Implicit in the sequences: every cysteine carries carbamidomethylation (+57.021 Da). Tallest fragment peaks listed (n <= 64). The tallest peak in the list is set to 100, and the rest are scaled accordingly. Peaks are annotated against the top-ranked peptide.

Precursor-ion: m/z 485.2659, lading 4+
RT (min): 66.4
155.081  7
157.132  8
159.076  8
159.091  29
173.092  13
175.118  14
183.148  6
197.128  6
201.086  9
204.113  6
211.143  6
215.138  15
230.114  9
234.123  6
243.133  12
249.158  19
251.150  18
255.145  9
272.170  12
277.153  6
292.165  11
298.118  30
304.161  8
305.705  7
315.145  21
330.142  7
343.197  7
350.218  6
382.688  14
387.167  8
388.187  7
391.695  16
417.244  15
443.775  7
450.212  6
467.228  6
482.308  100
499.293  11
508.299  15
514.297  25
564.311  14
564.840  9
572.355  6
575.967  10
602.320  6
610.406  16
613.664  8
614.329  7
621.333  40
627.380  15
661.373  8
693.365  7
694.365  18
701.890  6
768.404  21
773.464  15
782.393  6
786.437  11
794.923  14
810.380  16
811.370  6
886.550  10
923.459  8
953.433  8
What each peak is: y1 +R 175.118 | y2 +P 272.170 | y4 +PL 482.308 | y5 +K 610.406 | y5++ 305.705 | y6 +Y 773.464 | y7 +L 886.550 | y7++ 443.775 | y8++ +E 508.299 | y9++ +L 564.840 | y11++ +Q(-17.03)Y 701.890 | y13++ +GE 794.923 | y14+++ +H 575.967 | y15+++ +L 613.664 | b3 +VLH 350.218 | b7 810.380 | b8 +L 923.459 | y2-NH3 255.145 | y8-H2O++ 499.293 | b13-H2O++ 768.404 | internal-Q(-17.03)YL 388.187
Likeliest peptide: VLHGEQ(-17.03)YLELYKPLPR [favoured]
Observed mass: 1937.034 Da

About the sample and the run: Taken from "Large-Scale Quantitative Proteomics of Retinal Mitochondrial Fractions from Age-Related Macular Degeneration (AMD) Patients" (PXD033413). The sample originates from Homo sapiens. Conditions of this sample: material: retinal pigment epithelium, organelle-enriched fraction; clinical group: no AMD (Minnesota Grading System stage 1). The peptides come from proteins digested with trypsin. What were the spectra measured on? Orbitrap Fusion Lumos.